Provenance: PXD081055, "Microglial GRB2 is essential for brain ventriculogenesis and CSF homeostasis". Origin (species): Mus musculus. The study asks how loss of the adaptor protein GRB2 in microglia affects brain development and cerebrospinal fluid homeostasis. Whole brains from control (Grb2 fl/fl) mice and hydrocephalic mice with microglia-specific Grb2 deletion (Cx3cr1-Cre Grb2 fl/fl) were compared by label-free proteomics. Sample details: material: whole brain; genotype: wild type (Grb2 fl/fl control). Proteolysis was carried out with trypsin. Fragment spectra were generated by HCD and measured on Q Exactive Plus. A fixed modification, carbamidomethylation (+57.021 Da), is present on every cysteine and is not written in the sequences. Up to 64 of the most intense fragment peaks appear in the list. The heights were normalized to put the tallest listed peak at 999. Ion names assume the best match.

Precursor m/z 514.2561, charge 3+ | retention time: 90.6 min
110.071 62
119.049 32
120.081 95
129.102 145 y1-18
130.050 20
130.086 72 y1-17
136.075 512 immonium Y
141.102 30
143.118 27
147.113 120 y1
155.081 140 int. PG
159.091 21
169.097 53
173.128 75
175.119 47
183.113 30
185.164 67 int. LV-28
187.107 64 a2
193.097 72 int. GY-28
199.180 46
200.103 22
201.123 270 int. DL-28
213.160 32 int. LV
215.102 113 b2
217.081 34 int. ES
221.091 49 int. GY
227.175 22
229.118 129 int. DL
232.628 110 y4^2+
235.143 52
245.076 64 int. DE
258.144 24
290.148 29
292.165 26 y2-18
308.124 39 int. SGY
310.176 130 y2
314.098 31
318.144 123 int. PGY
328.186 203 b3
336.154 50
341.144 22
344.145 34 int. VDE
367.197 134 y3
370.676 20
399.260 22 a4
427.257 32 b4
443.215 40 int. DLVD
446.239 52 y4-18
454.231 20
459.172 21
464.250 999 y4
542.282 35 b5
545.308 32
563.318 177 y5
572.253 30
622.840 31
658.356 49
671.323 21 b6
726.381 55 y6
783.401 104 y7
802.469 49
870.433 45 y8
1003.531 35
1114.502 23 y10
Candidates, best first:
* VDLVDESGYVPGYK: 0.99
Monoisotopic mass: 1539.7457 Da | Mass error: +0.5 ppm | Share of listed intensity explained: 80% | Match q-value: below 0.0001 | From protein: Tubulin polymerization-promoting protein (Tppp, Q7TQD2) | Residues: 192-205 | Organism: Mus musculus